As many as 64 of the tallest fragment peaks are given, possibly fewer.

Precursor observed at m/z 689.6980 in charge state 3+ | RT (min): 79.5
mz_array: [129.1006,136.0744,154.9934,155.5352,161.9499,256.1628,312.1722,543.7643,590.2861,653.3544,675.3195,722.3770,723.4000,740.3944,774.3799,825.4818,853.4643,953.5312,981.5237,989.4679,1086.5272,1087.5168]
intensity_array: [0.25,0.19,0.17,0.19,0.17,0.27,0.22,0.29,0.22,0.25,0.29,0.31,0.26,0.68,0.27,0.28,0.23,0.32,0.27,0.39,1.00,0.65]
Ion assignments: 312.1722 is y2; 675.3195 is y5; 774.3799 is y6; 989.4679 is y9; 1086.5272 is y10; 543.7643 is y10²⁺; 740.3944 is b8; 981.5237 is b10; 722.3770 is b8-H2O
Candidate peptides:
- GGRPTLASIQPGGTVSFEHR - highly likely, 90%
Mods: none | Theoretical neutral mass: 2066.0657 Da | Precursor error: +3.1 ppm | Backbone bonds with an ion: 6 of 19 | Order not fixed by the main ion series: G1-S8, I9-Q10, G12-T14, S16-E18, H19-R20

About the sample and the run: Experimental condition: organism: Nicotiana benthamiana. Protein digestion was performed with trypsin. MS2 spectra: HCD, acquired on Orbitrap Exploris 480.